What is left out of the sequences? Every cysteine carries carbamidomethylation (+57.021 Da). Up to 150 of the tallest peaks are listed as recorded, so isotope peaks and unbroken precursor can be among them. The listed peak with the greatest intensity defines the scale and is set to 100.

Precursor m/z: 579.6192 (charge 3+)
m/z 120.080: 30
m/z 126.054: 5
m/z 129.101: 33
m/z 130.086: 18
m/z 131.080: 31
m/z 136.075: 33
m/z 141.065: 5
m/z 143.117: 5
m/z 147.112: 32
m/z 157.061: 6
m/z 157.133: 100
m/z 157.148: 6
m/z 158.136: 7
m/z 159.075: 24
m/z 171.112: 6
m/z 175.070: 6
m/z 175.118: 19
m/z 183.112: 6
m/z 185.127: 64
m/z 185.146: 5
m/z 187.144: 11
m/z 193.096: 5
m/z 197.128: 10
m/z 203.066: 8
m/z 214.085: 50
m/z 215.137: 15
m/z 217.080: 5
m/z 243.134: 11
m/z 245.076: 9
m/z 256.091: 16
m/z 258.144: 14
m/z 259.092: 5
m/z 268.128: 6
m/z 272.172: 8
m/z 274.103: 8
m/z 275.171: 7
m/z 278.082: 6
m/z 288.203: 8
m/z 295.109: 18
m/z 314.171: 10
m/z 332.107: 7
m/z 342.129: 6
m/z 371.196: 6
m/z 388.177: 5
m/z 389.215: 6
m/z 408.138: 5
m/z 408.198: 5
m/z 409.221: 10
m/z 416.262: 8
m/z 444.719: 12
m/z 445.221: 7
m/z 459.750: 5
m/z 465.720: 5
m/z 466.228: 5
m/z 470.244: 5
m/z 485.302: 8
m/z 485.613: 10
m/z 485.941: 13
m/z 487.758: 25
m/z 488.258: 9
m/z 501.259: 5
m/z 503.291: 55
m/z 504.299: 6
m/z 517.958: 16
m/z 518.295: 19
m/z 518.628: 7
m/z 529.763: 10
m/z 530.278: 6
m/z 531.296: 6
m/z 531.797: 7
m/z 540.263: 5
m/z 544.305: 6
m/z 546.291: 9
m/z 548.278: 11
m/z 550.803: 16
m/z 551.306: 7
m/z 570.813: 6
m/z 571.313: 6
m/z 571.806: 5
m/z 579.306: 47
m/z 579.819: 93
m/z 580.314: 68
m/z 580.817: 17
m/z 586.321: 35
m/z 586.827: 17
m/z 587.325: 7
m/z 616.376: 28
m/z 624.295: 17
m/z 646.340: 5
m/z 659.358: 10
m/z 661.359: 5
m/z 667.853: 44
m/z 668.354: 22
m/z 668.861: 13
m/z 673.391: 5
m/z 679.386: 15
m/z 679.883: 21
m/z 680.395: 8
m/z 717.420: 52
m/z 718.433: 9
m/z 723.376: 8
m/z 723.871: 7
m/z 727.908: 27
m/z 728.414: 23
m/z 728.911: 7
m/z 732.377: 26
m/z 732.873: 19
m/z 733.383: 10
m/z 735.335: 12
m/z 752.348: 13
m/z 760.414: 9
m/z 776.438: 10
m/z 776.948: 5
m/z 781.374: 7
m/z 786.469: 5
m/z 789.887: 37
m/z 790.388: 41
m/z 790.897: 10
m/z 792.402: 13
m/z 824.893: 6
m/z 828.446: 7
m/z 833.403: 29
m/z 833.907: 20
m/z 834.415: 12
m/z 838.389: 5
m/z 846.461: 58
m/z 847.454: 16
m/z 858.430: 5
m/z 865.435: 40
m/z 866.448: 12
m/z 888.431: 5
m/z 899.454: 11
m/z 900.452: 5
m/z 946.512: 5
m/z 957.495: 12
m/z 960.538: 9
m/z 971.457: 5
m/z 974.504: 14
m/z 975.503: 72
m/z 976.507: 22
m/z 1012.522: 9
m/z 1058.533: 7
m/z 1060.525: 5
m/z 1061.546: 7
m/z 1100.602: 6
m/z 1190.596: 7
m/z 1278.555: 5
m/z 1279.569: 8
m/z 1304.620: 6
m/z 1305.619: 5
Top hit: ASDEYAALREELNQK
Est. probability: 99%
Chemical formula: C73H117N21O28
Theoretical neutral mass: 1735.8377 Da
Explained intensity: 27%
Bonds covered: 9 of 14
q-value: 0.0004
Order not shown by the fragments: A7-L12
Annotated peaks:
- 147.112: y1
- 275.171: y2
- 389.215: y3
- 1100.602: y9
- 550.803: y9²⁺
- 586.321: y10²⁺
- 667.853: y11²⁺
- 732.377: y12²⁺
- 789.887: y13²⁺
- 833.403: y14²⁺
- 159.075: b2
- 274.103: b3
- 129.101: y1-H2O
- 130.086: y1-NH3
- 258.144: y2-NH3
- 899.454: y7-NH3
- 723.376: y12-H2O²⁺
- 781.374: y13-NH3²⁺
- 824.893: y14-NH3²⁺
- 141.065: b2-H2O
- 256.091: b3-H2O
- 131.080: a2
- 332.107: internal SDE
- 408.138: internal DEY
- 136.075: immonium Y
- 551.306: y9²⁺+i
- 586.827: y10²⁺+i
- 587.325: y10²⁺+2i
- 668.354: y11²⁺+i
- 668.861: y11²⁺+2i
- 732.873: y12²⁺+i
- 790.388: y13²⁺+i
- 833.907: y14²⁺+i
- 834.415: y14²⁺+2i
- 900.452: y7-NH3+i

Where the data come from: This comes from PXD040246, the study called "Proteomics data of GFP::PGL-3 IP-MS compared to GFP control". Sample origin: Caenorhabditis elegans. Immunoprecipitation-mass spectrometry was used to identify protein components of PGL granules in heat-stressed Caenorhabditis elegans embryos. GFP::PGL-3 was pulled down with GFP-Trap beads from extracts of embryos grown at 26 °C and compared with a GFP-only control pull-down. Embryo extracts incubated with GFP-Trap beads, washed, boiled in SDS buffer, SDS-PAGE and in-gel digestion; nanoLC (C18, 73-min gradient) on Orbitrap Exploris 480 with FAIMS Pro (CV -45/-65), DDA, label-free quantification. The sample: material: embryos; treatment: heat stress (26 °C); extract: GFP-Trap immunoprecipitation. Digestion: trypsin. The instrument in this experiment was Orbitrap Exploris 480; ions were fragmented by HCD.